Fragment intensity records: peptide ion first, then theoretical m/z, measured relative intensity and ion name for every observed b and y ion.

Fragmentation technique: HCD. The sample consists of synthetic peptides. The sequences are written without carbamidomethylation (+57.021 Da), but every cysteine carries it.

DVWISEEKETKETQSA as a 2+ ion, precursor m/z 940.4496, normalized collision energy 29
[401.182:1000] b3
[833.402:370] y14^2
[1366.633:250] y12
[514.266:210] b4
[740.362:190] y13^2
[683.820:180] y12^2
[215.103:130] b2
[764.378:130] y7
[1021.516:130] y9
[852.410:120] b14^2
[893.421:110] y8
[1150.559:110] y10
[305.146:100] y3
[663.331:100] y6
[895.926:80] b15^2
[406.193:70] y4
[601.298:70] b5
[1116.521:70] b9
[1217.568:60] b10
[1279.601:60] y11
[788.380:50] b13^2
[882.936:50] y15^2
[1345.663:40] b11
[1479.717:40] y13
[535.236:30] y5
[737.857:30] b12^2
[859.383:30] b7
[1474.706:30] b12
[177.087:20] y2
[730.341:20] b6

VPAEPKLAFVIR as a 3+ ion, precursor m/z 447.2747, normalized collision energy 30
[620.874:1000] y11^2
[472.308:869] y8^2
[605.377:656] y5
[534.340:492] y4
[572.348:476] y10^2
[943.609:361] y8
[718.461:344] y6
[387.271:246] y3
[175.119:197] y1
[288.203:131] y2
[197.128:82] b2
[423.782:82] y7^2
[536.829:82] y9^2
[397.208:66] b4
[846.556:66] y7
[267.674:33] y4^2
[268.166:33] b3
[622.356:33] b6
[1072.651:33] y9

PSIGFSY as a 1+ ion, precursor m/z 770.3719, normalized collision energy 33
[185.092:1000] b2
[355.198:600] b4
[269.113:510] y2
[298.176:440] b3
[502.266:240] b5
[589.298:140] b6
[586.287:130] y5
[416.182:100] y3
[182.081:90] y1
[473.203:50] y4

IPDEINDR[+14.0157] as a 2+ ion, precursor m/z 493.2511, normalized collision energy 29
[436.709:1000] y7^2
[775.358:290] y6
[872.411:230] y7
[660.331:130] y5
[531.289:70] y4
[418.204:60] y3
[189.135:40] y1
[211.144:20] b2
[455.214:20] b4

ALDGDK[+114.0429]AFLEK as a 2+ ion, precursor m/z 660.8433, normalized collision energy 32
[1136.558:1000] y9
[185.128:510] b2
[607.345:470] y5
[1021.531:470] y8
[536.308:430] y4
[568.783:430] y9^2
[147.113:310] y1
[389.239:310] y3
[276.155:300] y2
[849.483:250] y6
[511.269:180] y8^2
[625.325:180] y10^2
[300.155:160] b3
[964.510:150] y7
[482.759:110] y7^2
[714.342:60] b6
[425.245:50] y6^2
[785.379:50] b7
[932.447:50] b8
[472.204:40] b5
[1045.531:40] b9
[357.177:20] b4
[1174.574:20] b10
[1249.642:20] y10

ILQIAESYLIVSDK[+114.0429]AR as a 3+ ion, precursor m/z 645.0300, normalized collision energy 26
[690.353:1000] y5
[789.421:970] y6
[853.957:570] y14^2
[902.505:450] y7
[355.234:440] b3
[227.175:400] b2
[789.928:390] y13^2
[733.386:360] y12^2
[603.321:250] y4
[395.214:220] y6^2
[918.493:210] b8
[1031.577:210] b9
[1015.589:140] y8
[697.867:130] y11^2
[910.499:120] y15^2
[451.756:100] y7^2
[633.346:100] y10^2
[488.294:90] y3
[468.318:80] b4
[246.156:70] y2
[345.680:70] y5^2
[175.119:60] y1
[539.355:50] b5
[755.430:50] b7
[1144.661:50] b10
[1178.653:50] y9
[1265.685:50] y10
[508.298:40] y8^2
[589.830:40] y9^2
[668.398:40] b6
[1465.765:40] y12
[1394.727:20] y11

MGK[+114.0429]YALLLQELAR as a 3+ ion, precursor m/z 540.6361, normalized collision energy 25
[616.341:1000] y5
[729.425:550] y6
[891.476:550] b7
[778.392:470] b6
[488.283:460] y4
[365.216:220] y6^2
[446.241:190] b7^2
[359.240:150] y3
[842.509:140] y7
[308.674:100] y5^2
[665.308:100] b5
[246.156:90] y2
[502.784:90] b8^2
[1004.560:90] b8
[389.699:80] b6^2
[421.758:60] y7^2
[175.119:50] y1
[744.930:50] y12^2
[431.207:30] b3
[566.813:30] b9^2
[594.270:30] b4
[631.334:30] b10^2
[716.420:20] y11^2
[955.594:20] y8
[478.300:10] y8^2

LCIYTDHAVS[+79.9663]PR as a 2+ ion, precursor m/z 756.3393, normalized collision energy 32
[274.122:1000] b2
[272.172:990] y2
[387.206:320] b3
[651.317:150] b5
[962.409:150] y8
[175.119:140] y1
[1125.472:130] y9
[974.440:110] b8
[746.335:90] y6
[861.361:90] y7
[903.403:90] b7
[699.797:80] y11^2
[1238.557:80] y10
[1073.508:70] b9
[439.170:60] y3
[563.240:60] y9^2
[538.238:40] y4
[766.344:40] b6
[373.671:30] y6^2
[619.782:30] y10^2

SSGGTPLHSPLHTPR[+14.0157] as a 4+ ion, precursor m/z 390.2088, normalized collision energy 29
[734.431:1000] y6
[387.235:590] y3
[821.463:590] y7
[479.764:560] y8^2
[584.833:560] y10^2
[524.294:450] y4
[175.071:320] b2
[189.135:310] y1
[286.187:290] y2
[411.235:290] y7^2
[262.651:270] y4^2
[536.307:250] y9^2
[367.719:150] y6^2
[958.522:140] y8
[320.179:100] y8^3
[637.378:60] y5
[357.873:50] y9^3

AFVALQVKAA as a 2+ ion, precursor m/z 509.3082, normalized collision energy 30
[219.113:1000] b2
[700.435:580] y7
[318.181:420] b3
[799.504:380] y8
[629.398:320] y6
[289.187:280] y3
[388.255:190] y4
[516.314:190] y5
[389.218:150] b4
[161.092:80] y2
[400.255:70] y8^2
[315.203:60] y6^2
[502.302:60] b5
[729.429:60] b7
[473.790:40] y9^2

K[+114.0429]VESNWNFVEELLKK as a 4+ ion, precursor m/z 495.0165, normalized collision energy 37
[759.461:1000] y6
[858.529:530] y7
[275.208:450] y2
[630.419:360] y5
[147.113:300] y1
[471.256:300] b3
[672.331:280] b5
[342.214:270] b2
[388.292:270] y3
[501.376:270] y4
[1005.598:260] y8
[503.303:170] y8^2
[429.768:140] y7^2
[1119.641:130] y9
[558.288:100] b4
[560.324:100] y9^2
[653.364:70] y10^2
[380.234:60] y6^2